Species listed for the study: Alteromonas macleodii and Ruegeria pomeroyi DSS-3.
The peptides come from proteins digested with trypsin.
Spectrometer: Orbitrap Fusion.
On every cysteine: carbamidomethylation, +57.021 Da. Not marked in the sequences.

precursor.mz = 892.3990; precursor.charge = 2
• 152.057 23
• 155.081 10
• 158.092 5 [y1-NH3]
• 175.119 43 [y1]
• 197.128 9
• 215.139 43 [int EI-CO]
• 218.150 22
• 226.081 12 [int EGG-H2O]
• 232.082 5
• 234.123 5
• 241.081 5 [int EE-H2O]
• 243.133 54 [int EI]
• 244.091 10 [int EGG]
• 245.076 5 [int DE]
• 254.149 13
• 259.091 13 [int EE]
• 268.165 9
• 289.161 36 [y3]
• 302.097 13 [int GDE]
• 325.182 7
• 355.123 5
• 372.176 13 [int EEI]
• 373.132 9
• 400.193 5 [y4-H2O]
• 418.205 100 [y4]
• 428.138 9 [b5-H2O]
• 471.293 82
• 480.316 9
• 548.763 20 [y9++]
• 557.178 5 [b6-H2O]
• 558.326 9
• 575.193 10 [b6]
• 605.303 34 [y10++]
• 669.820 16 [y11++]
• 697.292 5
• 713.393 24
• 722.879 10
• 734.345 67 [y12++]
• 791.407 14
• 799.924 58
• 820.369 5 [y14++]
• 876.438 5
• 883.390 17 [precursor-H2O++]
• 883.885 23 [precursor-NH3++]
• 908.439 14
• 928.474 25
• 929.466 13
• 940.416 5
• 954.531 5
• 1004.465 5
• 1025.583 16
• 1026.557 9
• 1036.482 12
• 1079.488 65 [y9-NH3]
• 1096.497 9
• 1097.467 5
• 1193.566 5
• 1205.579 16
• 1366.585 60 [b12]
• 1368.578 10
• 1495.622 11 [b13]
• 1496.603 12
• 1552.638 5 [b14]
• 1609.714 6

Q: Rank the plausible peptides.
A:
  GSGDEEIPFRYDEGGR | 99%

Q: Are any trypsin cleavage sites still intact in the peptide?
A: 1, namely after R10.

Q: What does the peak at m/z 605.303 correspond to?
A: Ion: y10++. m/z: 605.303. Corresponds to the last 10 residues (IPFRYDEGGR), charge 2+.

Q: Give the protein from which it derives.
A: UvrABC system protein A (uvrA, Q5LRB1, Ruegeria pomeroyi), residues 374 to 389.